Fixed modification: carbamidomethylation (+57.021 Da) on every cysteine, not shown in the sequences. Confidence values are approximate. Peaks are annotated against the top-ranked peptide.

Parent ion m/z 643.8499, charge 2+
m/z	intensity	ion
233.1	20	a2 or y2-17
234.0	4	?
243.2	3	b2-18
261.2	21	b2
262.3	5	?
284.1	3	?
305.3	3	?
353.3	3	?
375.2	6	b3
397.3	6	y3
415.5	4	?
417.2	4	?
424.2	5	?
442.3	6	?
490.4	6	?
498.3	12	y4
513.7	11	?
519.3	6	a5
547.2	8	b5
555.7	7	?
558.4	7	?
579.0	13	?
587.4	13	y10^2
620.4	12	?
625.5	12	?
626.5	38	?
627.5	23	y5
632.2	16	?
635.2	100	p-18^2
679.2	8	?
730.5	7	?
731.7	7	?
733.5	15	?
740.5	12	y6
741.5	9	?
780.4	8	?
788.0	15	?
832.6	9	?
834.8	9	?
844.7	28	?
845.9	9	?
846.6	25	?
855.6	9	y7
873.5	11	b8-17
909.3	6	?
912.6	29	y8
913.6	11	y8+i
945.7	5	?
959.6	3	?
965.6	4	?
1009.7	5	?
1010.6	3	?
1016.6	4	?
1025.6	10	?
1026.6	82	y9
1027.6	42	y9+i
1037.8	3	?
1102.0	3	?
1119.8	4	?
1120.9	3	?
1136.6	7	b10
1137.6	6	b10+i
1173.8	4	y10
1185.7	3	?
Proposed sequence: LFNGDLETFVK[Label:2H(4)]
Assignment confidence: confident
Modified residues: a SILAC label on K11
Formula: C60H87[2H]4N13O18
Intensity explained: 54%
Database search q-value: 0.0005
Taxon: Homo sapiens
Observed mass: 1285.685 Da

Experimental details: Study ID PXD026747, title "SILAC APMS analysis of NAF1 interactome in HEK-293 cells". Organism: Homo sapiens. Protease used: trypsin. The mass spectrometer used for acquisition was LTQ Orbitrap Elite. Expect fragment mass errors of up to 0.5 m/z.